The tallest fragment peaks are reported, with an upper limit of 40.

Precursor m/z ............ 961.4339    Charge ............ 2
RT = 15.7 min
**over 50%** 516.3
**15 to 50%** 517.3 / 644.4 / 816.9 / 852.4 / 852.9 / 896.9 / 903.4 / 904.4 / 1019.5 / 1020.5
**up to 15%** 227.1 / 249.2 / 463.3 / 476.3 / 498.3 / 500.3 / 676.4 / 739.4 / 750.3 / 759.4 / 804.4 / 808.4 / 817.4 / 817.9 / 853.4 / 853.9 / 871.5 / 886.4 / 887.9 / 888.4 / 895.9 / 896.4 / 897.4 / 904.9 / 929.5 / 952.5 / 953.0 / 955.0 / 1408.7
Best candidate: IYDAGHM[+15.9949]VPYDQPEASL (prob. 99%)
Modified residues: oxidation on M7
Molecular formula: C85H124N20O29S
Error: -1.6 ppm
Matched intensity: 61%
Protein: Vacuolar serine-type carboxypeptidase ATG42 (ATG42, P38109)
Protein positions: 469-485
Measured neutral mass: 1920.853 Da
Termini: one end was not made by the enzyme
Order not shown by the fragments: Y2-A4, G5-M7, P9-Y10, P13-E14, S16-L17
Explained peaks:
249.2  a2
463.3  b4
498.3  y5-18
516.3  y5
517.3  y5 iso1
644.4  y6
759.4  y7
804.4  b7
816.9  b14^2
852.4  b15^2
886.4  b8-17
903.4  b8
904.4  b8 iso1
904.9  y16^2
952.5  precursor-18^2
1019.5  y9

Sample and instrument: The sample was sourced from Saccharomyces cerevisiae. Sample details: strain: BY4741; material: isolated vacuoles; genotype: wild type; time: stationary phase. Peptides were generated by digestion with trypsin. Fragment tolerance: 0.5 m/z.